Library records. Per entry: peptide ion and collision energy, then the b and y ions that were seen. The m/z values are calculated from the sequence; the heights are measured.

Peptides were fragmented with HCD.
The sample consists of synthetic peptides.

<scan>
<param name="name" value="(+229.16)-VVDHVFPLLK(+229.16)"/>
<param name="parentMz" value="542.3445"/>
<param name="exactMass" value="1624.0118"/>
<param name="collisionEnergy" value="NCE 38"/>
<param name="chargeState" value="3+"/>
<msms>
  <pt mz="329.239" intensity="70" assignment="b1"/>
  <pt mz="340.700" intensity="940" assignment="b4++"/>
  <pt mz="350.252" intensity="130" assignment="y4++"/>
  <pt mz="376.276" intensity="320" assignment="y1"/>
  <pt mz="390.234" intensity="150" assignment="b5++"/>
  <pt mz="423.786" intensity="30" assignment="y5++"/>
  <pt mz="428.307" intensity="60" assignment="b2"/>
  <pt mz="463.768" intensity="30" assignment="b6++"/>
  <pt mz="489.360" intensity="420" assignment="y2"/>
  <pt mz="543.334" intensity="1000" assignment="b3"/>
  <pt mz="602.444" intensity="210" assignment="y3"/>
  <pt mz="680.393" intensity="490" assignment="b4"/>
  <pt mz="699.497" intensity="620" assignment="y4"/>
  <pt mz="779.461" intensity="80" assignment="b5"/>
  <pt mz="846.565" intensity="110" assignment="y5"/>
  <pt mz="926.530" intensity="30" assignment="b6"/>
</msms>
</scan>

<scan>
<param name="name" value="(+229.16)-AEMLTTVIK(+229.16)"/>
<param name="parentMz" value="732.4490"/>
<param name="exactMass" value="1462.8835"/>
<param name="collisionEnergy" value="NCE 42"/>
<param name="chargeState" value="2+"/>
<msms>
  <pt mz="301.207" intensity="460" assignment="b1"/>
  <pt mz="376.276" intensity="860" assignment="y1"/>
  <pt mz="430.250" intensity="1000" assignment="b2"/>
  <pt mz="489.360" intensity="430" assignment="y2"/>
  <pt mz="561.290" intensity="670" assignment="b3"/>
  <pt mz="588.428" intensity="180" assignment="y3"/>
  <pt mz="674.374" intensity="340" assignment="b4"/>
  <pt mz="689.476" intensity="150" assignment="y4"/>
  <pt mz="775.422" intensity="230" assignment="b5"/>
  <pt mz="790.524" intensity="150" assignment="y5"/>
  <pt mz="876.470" intensity="200" assignment="b6"/>
  <pt mz="903.608" intensity="60" assignment="y6"/>
  <pt mz="975.538" intensity="90" assignment="b7"/>
  <pt mz="1034.648" intensity="40" assignment="y7"/>
  <pt mz="1088.622" intensity="50" assignment="b8"/>
  <pt mz="1163.691" intensity="20" assignment="y8"/>
</msms>
</scan>

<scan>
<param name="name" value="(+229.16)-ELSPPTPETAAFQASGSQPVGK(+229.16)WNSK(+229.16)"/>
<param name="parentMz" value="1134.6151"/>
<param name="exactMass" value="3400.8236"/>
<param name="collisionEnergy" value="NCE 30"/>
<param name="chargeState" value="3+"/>
<msms>
  <pt mz="359.213" intensity="250" assignment="b1"/>
  <pt mz="376.276" intensity="110" assignment="y1"/>
  <pt mz="463.308" intensity="90" assignment="y2"/>
  <pt mz="472.297" intensity="350" assignment="b2"/>
  <pt mz="559.329" intensity="1000" assignment="b3"/>
  <pt mz="560.848" intensity="20" assignment="y5++"/>
  <pt mz="577.351" intensity="100" assignment="y3"/>
  <pt mz="589.358" intensity="150" assignment="y6++"/>
  <pt mz="656.382" intensity="30" assignment="b4"/>
  <pt mz="687.419" intensity="380" assignment="y8++"/>
  <pt mz="751.448" intensity="90" assignment="y9++"/>
  <pt mz="763.430" intensity="160" assignment="y4"/>
  <pt mz="794.964" intensity="90" assignment="y10++"/>
  <pt mz="823.475" intensity="140" assignment="y11++"/>
  <pt mz="854.482" intensity="510" assignment="b6"/>
  <pt mz="866.991" intensity="130" assignment="y12++"/>
  <pt mz="902.510" intensity="110" assignment="y13++"/>
  <pt mz="966.539" intensity="70" assignment="y14++"/>
  <pt mz="1040.073" intensity="90" assignment="y15++"/>
  <pt mz="1075.592" intensity="80" assignment="y16++"/>
  <pt mz="1080.578" intensity="130" assignment="b8"/>
  <pt mz="1161.634" intensity="60" assignment="y18++"/>
  <pt mz="1177.709" intensity="180" assignment="y6"/>
  <pt mz="1181.625" intensity="50" assignment="b9"/>
  <pt mz="1252.662" intensity="100" assignment="b10"/>
  <pt mz="1274.682" intensity="230" assignment="y20++"/>
  <pt mz="1276.778" intensity="40" assignment="y7"/>
  <pt mz="1320.208" intensity="70" assignment="b22++"/>
  <pt mz="1323.699" intensity="120" assignment="b11"/>
  <pt mz="1325.205" intensity="20" assignment="y21++"/>
  <pt mz="1373.831" intensity="460" assignment="y8"/>
  <pt mz="1413.247" intensity="30" assignment="b23++"/>
  <pt mz="1422.258" intensity="340" assignment="y23++"/>
  <pt mz="1465.774" intensity="100" assignment="y24++"/>
  <pt mz="1470.768" intensity="120" assignment="b12"/>
  <pt mz="1522.316" intensity="30" assignment="y25++"/>
  <pt mz="1588.921" intensity="30" assignment="y10"/>
  <pt mz="1598.826" intensity="50" assignment="b13"/>
  <pt mz="1645.943" intensity="70" assignment="y11"/>
  <pt mz="1669.864" intensity="20" assignment="b14"/>
  <pt mz="1756.896" intensity="20" assignment="b15"/>
  <pt mz="1804.012" intensity="40" assignment="y13"/>
</msms>
</scan>

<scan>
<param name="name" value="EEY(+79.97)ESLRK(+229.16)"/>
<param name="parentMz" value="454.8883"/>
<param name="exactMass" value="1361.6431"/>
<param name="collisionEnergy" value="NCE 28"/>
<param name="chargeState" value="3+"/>
<msms>
  <pt mz="259.092" intensity="20" assignment="b2"/>
  <pt mz="266.692" intensity="80" assignment="y2++"/>
  <pt mz="323.234" intensity="70" assignment="y3++"/>
  <pt mz="366.750" intensity="430" assignment="y4++"/>
  <pt mz="376.276" intensity="70" assignment="y1"/>
  <pt mz="431.271" intensity="300" assignment="y5++"/>
  <pt mz="552.786" intensity="1000" assignment="y6++"/>
  <pt mz="617.308" intensity="110" assignment="y7++"/>
</msms>
</scan>

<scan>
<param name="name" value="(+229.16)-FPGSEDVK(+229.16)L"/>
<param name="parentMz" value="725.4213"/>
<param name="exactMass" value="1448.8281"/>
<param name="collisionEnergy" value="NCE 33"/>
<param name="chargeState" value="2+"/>
<msms>
  <pt mz="377.239" intensity="1000" assignment="b1"/>
  <pt mz="474.291" intensity="20" assignment="b2"/>
  <pt mz="489.360" intensity="120" assignment="y2"/>
  <pt mz="531.313" intensity="20" assignment="b3"/>
  <pt mz="537.306" intensity="190" assignment="y8++"/>
  <pt mz="588.428" intensity="330" assignment="y3"/>
  <pt mz="618.345" intensity="20" assignment="b4"/>
  <pt mz="659.874" intensity="180" assignment="b8++"/>
  <pt mz="703.455" intensity="80" assignment="y4"/>
  <pt mz="747.387" intensity="40" assignment="b5"/>
  <pt mz="832.498" intensity="20" assignment="y5"/>
  <pt mz="862.414" intensity="190" assignment="b6"/>
  <pt mz="919.530" intensity="40" assignment="y6"/>
  <pt mz="961.483" intensity="30" assignment="b7"/>
  <pt mz="976.551" intensity="50" assignment="y7"/>
  <pt mz="1073.604" intensity="660" assignment="y8"/>
</msms>
</scan>